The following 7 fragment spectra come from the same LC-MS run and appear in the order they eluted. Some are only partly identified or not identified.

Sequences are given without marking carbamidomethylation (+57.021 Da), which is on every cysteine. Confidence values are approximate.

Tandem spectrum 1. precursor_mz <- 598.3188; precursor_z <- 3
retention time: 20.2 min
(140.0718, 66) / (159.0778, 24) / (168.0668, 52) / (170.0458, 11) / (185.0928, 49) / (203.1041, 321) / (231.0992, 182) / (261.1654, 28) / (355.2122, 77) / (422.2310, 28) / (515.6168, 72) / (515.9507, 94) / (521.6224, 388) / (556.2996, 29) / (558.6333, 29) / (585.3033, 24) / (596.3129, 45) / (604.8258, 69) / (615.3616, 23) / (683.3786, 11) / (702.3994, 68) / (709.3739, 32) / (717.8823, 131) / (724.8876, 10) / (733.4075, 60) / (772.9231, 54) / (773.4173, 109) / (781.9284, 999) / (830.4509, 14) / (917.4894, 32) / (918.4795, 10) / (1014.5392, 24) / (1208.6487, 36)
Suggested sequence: TEPTRPPPSQSSRPQK, very strong
Precursor mass error: +6.6 ppm
Share of listed intensity explained: 82%
Protein match: Ankyrin repeat domain-containing protein 55 (ANKRD55, Q3KP44)
Protein positions: 323-338
Observed mass: 1791.935 Da
Peak annotations: [(185.0928, "int(PS)"), (203.1041, "a2"), (231.0992, "b2"), (355.2122, "int(PTR)"), (521.6224, "y14^3"), (556.2996, "y10^2"), (585.3033, "b5"), (596.3129, "y11-NH3^2"), (604.8258, "y11^2"), (615.3616, "y5"), (702.3994, "y6"), (724.8876, "y13-NH3^2"), (733.4075, "y13^2"), (772.9231, "y14-H2O^2"), (773.4173, "y14-NH3^2"), (781.9284, "y14^2"), (830.4509, "y7"), (917.4894, "y8"), (1014.5392, "y9"), (1208.6487, "y11")]

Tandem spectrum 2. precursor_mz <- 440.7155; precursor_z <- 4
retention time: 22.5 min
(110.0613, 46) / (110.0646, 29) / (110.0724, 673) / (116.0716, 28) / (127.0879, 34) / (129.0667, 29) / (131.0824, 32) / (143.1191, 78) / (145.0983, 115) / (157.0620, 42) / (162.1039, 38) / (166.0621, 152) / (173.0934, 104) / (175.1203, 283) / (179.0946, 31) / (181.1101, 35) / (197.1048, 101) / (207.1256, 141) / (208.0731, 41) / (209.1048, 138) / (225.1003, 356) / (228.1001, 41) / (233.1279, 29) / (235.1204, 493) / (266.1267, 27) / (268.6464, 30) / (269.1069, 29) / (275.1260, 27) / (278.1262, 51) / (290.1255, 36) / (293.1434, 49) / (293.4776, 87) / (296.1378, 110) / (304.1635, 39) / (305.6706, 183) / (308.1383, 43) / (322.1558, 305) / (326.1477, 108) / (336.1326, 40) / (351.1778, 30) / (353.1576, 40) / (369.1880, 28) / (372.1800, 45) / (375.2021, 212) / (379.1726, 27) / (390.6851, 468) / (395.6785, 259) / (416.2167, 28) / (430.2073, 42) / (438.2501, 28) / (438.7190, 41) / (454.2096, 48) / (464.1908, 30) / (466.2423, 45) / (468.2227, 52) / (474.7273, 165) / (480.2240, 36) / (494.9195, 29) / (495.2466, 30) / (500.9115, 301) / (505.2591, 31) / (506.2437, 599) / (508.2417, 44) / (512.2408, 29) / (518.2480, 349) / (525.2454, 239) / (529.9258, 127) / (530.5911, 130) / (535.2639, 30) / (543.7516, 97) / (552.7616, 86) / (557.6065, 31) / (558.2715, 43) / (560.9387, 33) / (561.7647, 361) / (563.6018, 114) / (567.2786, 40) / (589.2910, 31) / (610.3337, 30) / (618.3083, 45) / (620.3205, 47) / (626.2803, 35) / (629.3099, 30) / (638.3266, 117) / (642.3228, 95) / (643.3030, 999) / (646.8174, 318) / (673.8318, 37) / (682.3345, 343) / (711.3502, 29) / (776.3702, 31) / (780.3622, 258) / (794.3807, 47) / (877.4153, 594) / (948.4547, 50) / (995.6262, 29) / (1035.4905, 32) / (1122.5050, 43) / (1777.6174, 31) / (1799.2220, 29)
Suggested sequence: ATSHAGLSSAPHHMAQ(deam)R, very strong
Precursor mass error: +6.2 ppm
Share of listed intensity explained: 78%
Protein match: Ankyrin repeat domain-containing protein 55 (ANKRD55, Q3KP44)
Protein positions: 453-469
Observed mass: 1758.833 Da
Peak annotations: [(110.0724, "immonium H"), (129.0667, "int(AG)"), (145.0983, "a2"), (173.0934, "b2"), (175.1203, "y1"), (181.1101, "int(HA-CO)"), (197.1048, "int(SH-CO)"), (207.1256, "int(PH-CO)"), (209.1048, "int(HA)"), (225.1003, "int(SH)"), (235.1204, "int(PH)"), (266.1267, "int(HAG)"), (269.1069, "int(HM)"), (275.1260, "int(HH)"), (278.1262, "int(SHA-H2O)"), (293.1434, "y7^3"), (296.1378, "int(SHA)"), (304.1635, "y2"), (308.1383, "int(TSH-H2O)"), (322.1558, "y5^2"), (326.1477, "int(TSH)"), (353.1576, "int(SHAG)"), (372.1800, "int(PHH)"), (375.2021, "y3"), (379.1726, "b4-H2O"), (390.6851, "y6^2"), (468.2227, "b5"), (474.7273, "y8^2"), (500.9115, "y14^3"), (506.2437, "y4"), (518.2480, "y9^2"), (525.2454, "b6"), (529.9258, "y15^3"), (552.7616, "y10-H2O^2"), (561.7647, "y10^2"), (563.6018, "y16^3"), (610.3337, "a7"), (618.3083, "y11^2"), (620.3205, "b7-H2O"), (626.2803, "y5-NH3"), (638.3266, "b7"), (643.3030, "y5"), (646.8174, "y12^2"), (682.3345, "y13^2"), (780.3622, "y6"), (794.3807, "y15^2"), (877.4153, "y7"), (948.4547, "y8"), (1035.4905, "y9")]

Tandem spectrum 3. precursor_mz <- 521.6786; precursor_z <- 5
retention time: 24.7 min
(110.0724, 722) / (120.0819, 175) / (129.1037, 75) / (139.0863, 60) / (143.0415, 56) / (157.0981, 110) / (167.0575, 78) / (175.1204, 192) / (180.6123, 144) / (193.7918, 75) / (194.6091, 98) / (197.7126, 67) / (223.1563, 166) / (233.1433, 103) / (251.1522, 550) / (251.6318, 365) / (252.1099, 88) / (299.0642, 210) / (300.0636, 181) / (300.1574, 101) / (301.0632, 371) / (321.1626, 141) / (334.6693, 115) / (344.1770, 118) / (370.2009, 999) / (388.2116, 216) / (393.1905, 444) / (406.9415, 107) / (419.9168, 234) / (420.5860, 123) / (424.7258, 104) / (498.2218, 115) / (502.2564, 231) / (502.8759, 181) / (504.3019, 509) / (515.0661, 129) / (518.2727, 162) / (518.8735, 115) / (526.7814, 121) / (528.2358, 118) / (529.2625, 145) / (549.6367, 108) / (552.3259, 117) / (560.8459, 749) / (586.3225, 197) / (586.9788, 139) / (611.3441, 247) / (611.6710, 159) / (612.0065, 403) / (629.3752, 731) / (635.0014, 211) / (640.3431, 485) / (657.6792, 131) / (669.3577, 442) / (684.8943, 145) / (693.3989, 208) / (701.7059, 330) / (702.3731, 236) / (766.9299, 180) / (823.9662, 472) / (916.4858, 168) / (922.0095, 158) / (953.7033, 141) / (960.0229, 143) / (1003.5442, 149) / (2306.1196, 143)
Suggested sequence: HLHNPSSGQNFQHLSPNRHKIR, very strong
Precursor mass error: +9.0 ppm
Share of listed intensity explained: 65%
Protein match: Ankyrin repeat domain-containing protein 55 (ANKRD55, Q3KP44)
Protein positions: 537-558
Observed mass: 2603.357 Da
Peak annotations: [(110.0724, "immonium H"), (120.0819, "immonium F"), (175.1204, "y1"), (194.6091, "b3^2"), (223.1563, "a2"), (233.1433, "b2-H2O"), (251.1522, "b2"), (251.6318, "b4^2"), (252.1099, "int(HN)"), (300.1574, "b5^2"), (334.6693, "b6-H2O^2"), (370.2009, "b3-H2O"), (388.2116, "b3"), (419.9168, "y10^3"), (502.2564, "b4"), (504.3019, "y8^2"), (518.2727, "parent-NH3^5"), (528.2358, "b10-NH3^2"), (549.6367, "y13^3"), (552.3259, "y9-NH3^2"), (560.8459, "y9^2"), (611.3441, "y15^3"), (629.3752, "y10^2"), (640.3431, "y16^3"), (669.3577, "y17^3"), (684.8943, "y11-NH3^2"), (693.3989, "y11^2"), (701.7059, "y18^3"), (766.9299, "y12^2"), (823.9662, "y13^2"), (916.4858, "y15^2"), (960.0229, "y16^2"), (1003.5442, "y17^2")]

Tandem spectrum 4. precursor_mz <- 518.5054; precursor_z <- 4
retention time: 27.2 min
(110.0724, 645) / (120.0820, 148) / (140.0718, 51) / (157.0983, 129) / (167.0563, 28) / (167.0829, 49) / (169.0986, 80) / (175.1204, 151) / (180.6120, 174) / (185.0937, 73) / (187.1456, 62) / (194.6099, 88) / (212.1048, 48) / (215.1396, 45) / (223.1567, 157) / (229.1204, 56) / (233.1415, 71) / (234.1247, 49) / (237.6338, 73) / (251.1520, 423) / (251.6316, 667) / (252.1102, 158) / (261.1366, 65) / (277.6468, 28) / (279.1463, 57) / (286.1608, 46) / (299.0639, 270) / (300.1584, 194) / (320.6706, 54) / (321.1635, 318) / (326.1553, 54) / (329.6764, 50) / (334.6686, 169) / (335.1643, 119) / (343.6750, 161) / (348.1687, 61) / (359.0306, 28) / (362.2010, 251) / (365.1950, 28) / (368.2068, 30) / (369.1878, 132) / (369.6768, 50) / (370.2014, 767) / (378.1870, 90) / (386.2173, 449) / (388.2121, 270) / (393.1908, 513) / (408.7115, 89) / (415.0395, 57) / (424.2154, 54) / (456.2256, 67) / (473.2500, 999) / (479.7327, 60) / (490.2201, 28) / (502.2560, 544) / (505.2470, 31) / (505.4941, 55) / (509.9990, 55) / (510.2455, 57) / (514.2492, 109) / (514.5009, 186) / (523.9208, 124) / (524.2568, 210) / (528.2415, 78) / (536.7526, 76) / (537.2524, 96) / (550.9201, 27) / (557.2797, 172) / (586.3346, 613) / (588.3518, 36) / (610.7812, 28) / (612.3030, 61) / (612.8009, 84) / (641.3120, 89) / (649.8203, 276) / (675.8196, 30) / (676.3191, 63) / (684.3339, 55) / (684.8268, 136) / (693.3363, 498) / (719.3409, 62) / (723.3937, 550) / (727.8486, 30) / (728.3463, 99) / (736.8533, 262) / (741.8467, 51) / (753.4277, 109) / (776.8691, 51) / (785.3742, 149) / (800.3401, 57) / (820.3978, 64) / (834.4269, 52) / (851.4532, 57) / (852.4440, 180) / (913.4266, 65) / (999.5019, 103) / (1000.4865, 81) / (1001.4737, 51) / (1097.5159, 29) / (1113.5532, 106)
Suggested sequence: HLHNPSSGQNFQ(deam)HLSPNR, moderate / HLHNPSSGQN(deam)FQHLSPNR, very weak
The peaks do not settle the modification site.
Protein match: Ankyrin repeat domain-containing protein 55 (ANKRD55, Q3KP44)
Protein positions: 537-554
Observed mass: 2069.992 Da
Peak annotations under the best match: [(110.0724, "immonium H"), (120.0820, "immonium F"), (157.0983, "int(PS-CO)"), (167.0829, "int(PS-H2O)"), (175.1204, "y1"), (185.0937, "int(PS)"), (194.6099, "b3^2"), (212.1048, "int(NP)"), (223.1567, "a2"), (233.1415, "b2-H2O"), (251.1520, "b2"), (251.6316, "b4^2"), (252.1102, "int(HN)"), (300.1584, "b5^2"), (334.6686, "b6-H2O^2"), (335.1643, "b6-NH3^2"), (343.6750, "b6^2"), (362.2010, "y6^2"), (365.1950, "int(LHN)"), (368.2068, "y3-H2O"), (369.1878, "y3-NH3"), (370.2014, "b3-H2O"), (378.1870, "b7-H2O^2"), (386.2173, "y3"), (388.2121, "b3"), (456.2256, "y4-NH3"), (473.2500, "y4"), (479.7327, "b9^2"), (502.2560, "b4"), (514.2492, "parent-NH3^4"), (514.5009, "parent-NH3^4 isotope"), (523.9208, "y14^3"), (524.2568, "y14^3 isotope"), (528.2415, "b10-NH3^2"), (536.7526, "b10^2"), (537.2524, "b10^2 isotope"), (557.2797, "y9^2"), (586.3346, "y5"), (612.3030, "y10-H2O^2"), (612.8009, "y10-NH3^2"), (641.3120, "y11-NH3^2"), (649.8203, "y11^2"), (684.3339, "y12-H2O^2"), (684.8268, "y12-NH3^2"), (693.3363, "y12^2"), (723.3937, "y6"), (727.8486, "y13-H2O^2"), (728.3463, "y13-NH3^2"), (736.8533, "y13^2"), (776.8691, "y14-NH3^2"), (785.3742, "y14^2"), (834.4269, "y7-H2O"), (852.4440, "y7"), (999.5019, "y8"), (1113.5532, "y9")]

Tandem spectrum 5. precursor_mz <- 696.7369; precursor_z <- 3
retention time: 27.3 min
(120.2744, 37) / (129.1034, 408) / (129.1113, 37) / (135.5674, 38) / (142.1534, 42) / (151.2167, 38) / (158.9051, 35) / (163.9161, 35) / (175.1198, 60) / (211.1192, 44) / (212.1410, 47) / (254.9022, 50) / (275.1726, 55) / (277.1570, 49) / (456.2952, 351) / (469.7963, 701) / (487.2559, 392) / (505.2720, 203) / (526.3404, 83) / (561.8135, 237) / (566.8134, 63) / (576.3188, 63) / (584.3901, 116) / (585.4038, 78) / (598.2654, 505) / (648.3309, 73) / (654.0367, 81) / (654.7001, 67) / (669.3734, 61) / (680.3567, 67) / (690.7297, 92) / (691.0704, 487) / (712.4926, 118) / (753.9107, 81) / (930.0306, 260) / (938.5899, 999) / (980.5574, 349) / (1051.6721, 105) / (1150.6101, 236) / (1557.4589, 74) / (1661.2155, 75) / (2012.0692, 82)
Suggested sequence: KTSDNSKYLLPEKKPLAR, strong
Precursor mass error: +7.2 ppm
Share of listed intensity explained: 60%
Protein match: Ankyrin repeat domain-containing protein 55 (ANKRD55, Q3KP44)
Protein positions: 409-426
Observed mass: 2087.189 Da
Peak annotations: [(175.1198, "y1"), (212.1410, "b2-H2O"), (277.1570, "int(YL)"), (456.2952, "y4"), (469.7963, "y8^2"), (526.3404, "y9^2"), (566.8134, "b10-H2O^2"), (584.3901, "y5"), (654.0367, "y17^3"), (680.3567, "b12-NH3^2"), (690.7297, "parent-H2O^3"), (691.0704, "parent-NH3^3"), (712.4926, "y6"), (930.0306, "y16^2"), (938.5899, "y8"), (980.5574, "y17^2"), (1051.6721, "y9"), (1150.6101, "b10")]

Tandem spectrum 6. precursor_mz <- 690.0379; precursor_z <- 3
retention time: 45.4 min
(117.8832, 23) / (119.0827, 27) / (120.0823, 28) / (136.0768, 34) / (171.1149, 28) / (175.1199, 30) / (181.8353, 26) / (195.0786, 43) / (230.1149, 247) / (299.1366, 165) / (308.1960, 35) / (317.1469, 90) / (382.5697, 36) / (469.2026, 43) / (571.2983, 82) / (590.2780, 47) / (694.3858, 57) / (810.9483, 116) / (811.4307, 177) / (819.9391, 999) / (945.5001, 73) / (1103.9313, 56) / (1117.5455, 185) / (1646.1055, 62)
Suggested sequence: TQSLPPITLGN(deam)NFLTASHR, strong
Precursor mass error: +8.2 ppm
Share of listed intensity explained: 79%
Protein match: Ankyrin repeat domain-containing protein 55 (ANKRD55, Q3KP44)
Protein positions: 434-452
Observed mass: 2067.092 Da
Peak annotations: [(120.0823, "immonium F"), (171.1149, "int(LG)"), (175.1199, "y1"), (230.1149, "b2"), (299.1366, "b3-H2O"), (308.1960, "int(LPP)"), (317.1469, "b3"), (571.2983, "y5"), (811.4307, "y15-NH3^2"), (819.9391, "y15^2"), (945.5001, "y8"), (1117.5455, "y10")]

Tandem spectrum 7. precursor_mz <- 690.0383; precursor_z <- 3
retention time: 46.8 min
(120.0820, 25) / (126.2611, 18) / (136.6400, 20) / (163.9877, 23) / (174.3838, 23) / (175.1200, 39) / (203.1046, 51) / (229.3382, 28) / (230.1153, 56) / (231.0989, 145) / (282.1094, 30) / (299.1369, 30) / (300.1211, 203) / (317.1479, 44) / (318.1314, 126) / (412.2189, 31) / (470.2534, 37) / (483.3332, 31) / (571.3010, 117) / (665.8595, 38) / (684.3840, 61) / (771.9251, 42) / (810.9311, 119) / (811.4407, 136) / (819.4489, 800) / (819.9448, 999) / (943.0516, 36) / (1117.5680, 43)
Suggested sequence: TQ(deam)SLPPITLGNNFLTASHR, very weak / TQSLPPITLGN(deam)NFLTASHR, very weak / TQSLPPITLGNN(deam)FLTASHR, very weak / TQSLPPITLGNNFLTASHR selected as M+1, very weak
Protein match: Ankyrin repeat domain-containing protein 55 (ANKRD55, Q3KP44)
Protein positions: 434-452
Observed mass: 2067.093 Da
Peak annotations under the best match: [(120.0820, "immonium F"), (175.1200, "y1"), (203.1046, "a2"), (231.0989, "b2"), (300.1211, "b3-H2O"), (318.1314, "b3"), (470.2534, "y4"), (571.3010, "y5"), (665.8595, "y12^2"), (684.3840, "y6"), (810.9311, "y15-NH3^2"), (819.4489, "y15^2"), (819.9448, "y15^2 isotope")]

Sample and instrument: Sample organism: Homo sapiens. The digesting enzyme was trypsin. Tandem mass spectra were obtained by HCD.